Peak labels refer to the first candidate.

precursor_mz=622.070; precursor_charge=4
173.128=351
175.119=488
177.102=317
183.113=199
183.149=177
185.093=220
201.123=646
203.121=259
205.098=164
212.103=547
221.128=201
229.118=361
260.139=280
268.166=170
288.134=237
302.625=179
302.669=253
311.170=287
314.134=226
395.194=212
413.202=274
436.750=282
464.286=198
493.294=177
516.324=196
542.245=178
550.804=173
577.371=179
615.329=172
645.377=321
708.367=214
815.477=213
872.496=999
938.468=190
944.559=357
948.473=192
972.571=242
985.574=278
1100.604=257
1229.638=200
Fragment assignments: 175.12 = y1 +R, 516.32 = y4 +NVK, 645.38 = y5 +E, 815.48 = y7 +GL, 872.50 = y8 +G, 436.75 = y8 2+, 985.57 = y9 +I, 493.29 = y9 2+, 1100.60 = y10 +D, 550.80 = y10 2+, 1229.64 = y11 +E, 615.33 = y11 2+, 708.37 = y12 2+ +W, 314.13 = b3-H2O, 413.20 = b4-H2O, 542.25 = b5-H2O, 173.13 = TV-CO internal, 183.11 = TV-H2O internal, 201.12 = TV internal, 212.10 = PN internal, 229.12 = VE internal, 260.14 = TW-CO internal, 288.13 = TW internal, 311.17 = VPN internal
What it could be:
* ETTVEVPNVTWEDIGGLENVKR (90%)
Molecular formula: C108H173N29O38; Bond coverage: 9 of 21; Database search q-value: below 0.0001; From protein: vesicle-fusing ATPase (EmuJ_000471600, A0A068XZ47); Residues: 459-480; Neutral mass: 2484.251 Da; Order not fixed by the main ion series: E1-T10, G16-L17, N19-K21

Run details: Taxonomy: Echinococcus multilocularis. Recorded for this sample: material: metacestode vesicle tissue; method: nanoLC C18, Q Exactive, data-dependent label-free. Proteins were proteolysed with trypsin. These are HCD spectra.